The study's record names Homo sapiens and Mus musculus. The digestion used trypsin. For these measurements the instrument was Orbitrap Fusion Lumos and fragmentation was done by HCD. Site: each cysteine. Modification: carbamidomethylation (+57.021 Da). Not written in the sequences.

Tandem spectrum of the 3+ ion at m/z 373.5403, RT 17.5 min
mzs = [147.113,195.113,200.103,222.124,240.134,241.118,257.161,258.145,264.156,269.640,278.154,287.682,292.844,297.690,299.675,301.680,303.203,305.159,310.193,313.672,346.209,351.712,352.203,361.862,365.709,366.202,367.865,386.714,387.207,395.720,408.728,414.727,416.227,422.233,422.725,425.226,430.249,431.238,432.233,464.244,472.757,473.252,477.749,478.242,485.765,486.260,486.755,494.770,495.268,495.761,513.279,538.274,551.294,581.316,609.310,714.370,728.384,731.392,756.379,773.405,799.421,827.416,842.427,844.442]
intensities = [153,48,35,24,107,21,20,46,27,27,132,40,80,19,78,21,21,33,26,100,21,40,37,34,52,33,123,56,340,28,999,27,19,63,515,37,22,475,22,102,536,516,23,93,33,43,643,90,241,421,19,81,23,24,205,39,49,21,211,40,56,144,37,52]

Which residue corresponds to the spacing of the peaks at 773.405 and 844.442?
The difference is 71.037, which corresponds to alanine (A), residue mass 71.037.

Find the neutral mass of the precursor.
1117.599 Da, i.e. (m/z − 1.00728) × 3.

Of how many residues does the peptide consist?
The peptide is 9 residues long.

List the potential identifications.
(ac)-AERRAFAQK, 0.99

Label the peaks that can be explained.
y1 at 147.113, y3 at 346.209, y7+++ at 292.844, b3++ at 200.103, b4++ at 278.154, b5++ at 313.672, b6 at 773.405, b6++ at 387.207, b7 at 844.442, b7++ at 422.725, b8++ at 486.755, y2-H2O at 257.161, y2-NH3 at 258.145, y7-NH3++ at 430.249, y8-NH3++ at 494.770, b4-NH3 at 538.274, b4-NH3++ at 269.640, b5-NH3 at 609.310, b5-NH3++ at 305.159, b6-NH3 at 756.379, b7-NH3 at 827.416, b8-H2O++ at 477.749, b8-NH3++ at 478.242, precursor-NH3+++ at 367.865